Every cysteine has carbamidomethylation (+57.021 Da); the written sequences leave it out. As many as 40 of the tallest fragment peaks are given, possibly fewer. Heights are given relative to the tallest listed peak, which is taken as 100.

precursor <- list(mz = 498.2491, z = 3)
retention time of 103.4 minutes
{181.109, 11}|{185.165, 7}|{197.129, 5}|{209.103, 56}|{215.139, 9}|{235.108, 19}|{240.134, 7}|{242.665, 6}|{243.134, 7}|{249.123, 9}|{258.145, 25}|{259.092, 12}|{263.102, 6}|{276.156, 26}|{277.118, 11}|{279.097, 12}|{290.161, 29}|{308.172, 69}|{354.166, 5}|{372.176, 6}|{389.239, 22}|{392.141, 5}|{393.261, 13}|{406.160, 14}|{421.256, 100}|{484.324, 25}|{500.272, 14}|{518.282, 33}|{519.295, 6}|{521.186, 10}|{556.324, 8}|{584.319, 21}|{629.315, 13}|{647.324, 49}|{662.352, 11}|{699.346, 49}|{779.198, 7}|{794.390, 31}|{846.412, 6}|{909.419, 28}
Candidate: HAVLYDFEEIEK, probability 0.99
Modifications: none; Formula: C69H101N15O22; Intensity explained: 90%; Bonds covered: 9 of 11; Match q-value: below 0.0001; From protein: Large ribosomal subunit protein uL2 (rplB, O66434); Residues: 15-26; Species: Aquifex aeolicus; Order not shown by the fragments: H1-A2, E11-K12
Marked peaks:
mz,ion
181.109,a2
209.103,b2
215.139,int. EI-CO
235.108,int. DF-CO
243.134,int. EI
249.123,int. FE-CO
258.145,y2-H2O
259.092,int. EE
263.102,int. DF
276.156,y2
277.118,int. FE
279.097,int. YD
290.161,b3-H2O
308.172,b3
354.166,int. EEI-H2O
372.176,int. EEI
389.239,y3
393.261,a4
406.160,int. FEE
421.256,b4
500.272,y4-H2O
518.282,y4
521.186,int. DFEE
556.324,a5
584.319,b5
629.315,y5-H2O
647.324,y5
699.346,b6
794.390,y6
846.412,b7
909.419,y7

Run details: The origin of the sample is Aquifex aeolicus. Digested with trypsin. Instrument: Q Exactive, HCD.